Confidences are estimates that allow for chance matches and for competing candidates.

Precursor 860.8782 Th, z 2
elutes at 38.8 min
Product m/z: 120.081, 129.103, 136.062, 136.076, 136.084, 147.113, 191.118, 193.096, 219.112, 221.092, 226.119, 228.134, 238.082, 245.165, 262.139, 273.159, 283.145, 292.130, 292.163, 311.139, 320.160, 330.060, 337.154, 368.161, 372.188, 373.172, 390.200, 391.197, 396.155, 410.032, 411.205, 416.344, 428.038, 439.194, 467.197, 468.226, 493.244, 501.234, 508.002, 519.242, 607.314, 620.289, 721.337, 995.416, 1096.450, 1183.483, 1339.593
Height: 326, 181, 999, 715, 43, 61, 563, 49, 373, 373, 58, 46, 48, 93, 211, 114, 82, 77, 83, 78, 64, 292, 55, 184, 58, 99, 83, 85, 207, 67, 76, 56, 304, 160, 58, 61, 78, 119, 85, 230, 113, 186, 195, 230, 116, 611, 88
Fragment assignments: 120.08 = immonium F | 129.10 = y1-H2O | 136.08 = immonium Y | 147.11 = y1 | 191.12 = a2 | 193.10 = internal-YG-CO | 219.11 = b2 | 221.09 = internal-YG | 262.14 = y2 | 283.15 = internal-FY-CO | 311.14 = internal-FY | 320.16 = internal-YGV | 368.16 = internal-FYG | 372.19 = y3-H2O | 373.17 = y3-NH3 | 390.20 = y3 | 411.21 = a4 | 439.19 = b4 | 501.23 = y4-H2O | 519.24 = y4 | 620.29 = y5 | 721.34 = y6 | 995.42 = y8 | 1096.45 = y9 | 1183.48 = y10 | 1339.59 = y12
Best match: AFYGVSTC(cam)NTTEQDK
Estimated probability: 99%
Modified residues: carbamidomethylation on C8
Monoisotopic mass: 1719.7410 Da
Backbone bonds with an ion: 12 of 14
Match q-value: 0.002
Precursor neutral mass: 1719.742 Da

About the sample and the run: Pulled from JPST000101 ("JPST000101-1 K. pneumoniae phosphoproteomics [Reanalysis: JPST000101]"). The analysed material came from Klebsiella pneumoniae. Digest: trypsin. Mass spectrometer used: TripleTOF 5600.